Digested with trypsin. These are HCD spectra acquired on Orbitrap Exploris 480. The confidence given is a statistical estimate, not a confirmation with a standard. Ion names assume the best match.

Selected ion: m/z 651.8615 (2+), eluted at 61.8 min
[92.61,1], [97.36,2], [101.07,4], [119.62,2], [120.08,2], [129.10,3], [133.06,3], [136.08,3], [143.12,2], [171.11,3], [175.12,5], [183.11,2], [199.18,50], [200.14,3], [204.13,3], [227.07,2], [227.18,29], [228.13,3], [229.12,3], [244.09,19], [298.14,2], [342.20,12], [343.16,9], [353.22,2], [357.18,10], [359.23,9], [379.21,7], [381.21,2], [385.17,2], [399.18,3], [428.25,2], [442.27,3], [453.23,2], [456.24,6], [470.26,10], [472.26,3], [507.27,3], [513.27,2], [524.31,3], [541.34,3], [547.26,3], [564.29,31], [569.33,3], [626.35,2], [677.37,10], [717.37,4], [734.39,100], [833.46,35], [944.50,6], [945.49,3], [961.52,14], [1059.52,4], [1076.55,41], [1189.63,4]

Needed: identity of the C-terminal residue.
Arginine (R)

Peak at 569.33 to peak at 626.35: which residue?
The separation is 57.02, consistent with glycine (G) at residue mass 57.02.

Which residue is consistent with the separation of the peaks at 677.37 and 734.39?
The peaks are 57.02 apart, matching glycine (G) with residue mass 57.02.

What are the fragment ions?
y1 +R (175.12), y3 +GF (379.21), y4 +Q (507.27), y5 +G (564.29), y6 +L (677.37), y7 +G (734.39), y8 +V (833.46), y9 +Q (961.52), y10 +D (1076.55), y11 +L (1189.63), b2 +LL (227.18), b3 +D (342.20), b4 +Q (470.26), b5 +V (569.33), b6 +G (626.35), y5-NH3 (547.26), y7-NH3 (717.37), y9-NH3 (944.50), y10-NH3 (1059.52), b4-NH3 (453.23), a2 (199.18), a4 (442.27), GL-CO internal (143.12), GL internal (171.11), QV-CO internal (200.14), QV internal (228.13), LD internal (229.12), DQ internal (244.09), DQV internal (343.16), LDQ internal (357.18), LDQV internal (456.24), Q immonium (101.07), F immonium (120.08)

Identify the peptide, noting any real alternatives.
  LLDQVGLGQGFR, probability 99%

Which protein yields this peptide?
Glutathione import ATP-binding protein GsiA (Pden_1252, A1B1G3), residues 122 to 133.